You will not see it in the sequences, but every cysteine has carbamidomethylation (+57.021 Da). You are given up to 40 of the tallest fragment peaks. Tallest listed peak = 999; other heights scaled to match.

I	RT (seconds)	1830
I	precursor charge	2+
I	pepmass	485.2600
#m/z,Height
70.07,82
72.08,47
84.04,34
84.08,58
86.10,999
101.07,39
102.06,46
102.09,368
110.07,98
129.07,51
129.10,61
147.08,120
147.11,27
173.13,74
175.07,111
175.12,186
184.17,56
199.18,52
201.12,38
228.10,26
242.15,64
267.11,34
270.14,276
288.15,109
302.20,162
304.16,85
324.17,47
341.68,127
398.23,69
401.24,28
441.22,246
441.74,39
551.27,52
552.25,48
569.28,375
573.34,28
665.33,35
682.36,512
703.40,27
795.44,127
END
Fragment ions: y1 175.12; y2 304.16; y3 441.22; y4 569.28; y5 682.36; y5^2 341.68; y6 795.44; y6^2 398.23; y7^2 441.74; b2 175.07; b3 288.15; b4 401.24; y4-H2O 551.27; y4-NH3 552.25; y5-NH3 665.33; b3-H2O 270.14; a2 147.08; internal-SI-CO 173.13; internal-SI 201.12; internal-LQ 242.15; internal-HE 267.11; E-H2O immonium 84.04; L/I immonium 86.10; Q immonium 101.07; E immonium 102.06; H immonium 110.07
Match: SSILQHER
Est. probability: 0.90
Other possibilities: none in contention
Modifications: none
Molecular formula: C40H68N14O14
Monoisotopic mass: 968.5039 Da
Bonds covered: 7 of 7

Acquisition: Derived from Mus musculus. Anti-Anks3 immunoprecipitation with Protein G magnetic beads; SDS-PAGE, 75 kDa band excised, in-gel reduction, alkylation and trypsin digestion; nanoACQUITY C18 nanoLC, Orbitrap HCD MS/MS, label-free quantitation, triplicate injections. The sample: strain: Pkd1 flox/flox; Pax8rtTA; TetOCre; material: primary kidney cell culture; extract: anti-Anks3 immunoprecipitate, 75 kDa gel band. Enzyme: trypsin. Recorded on Q Exactive Plus.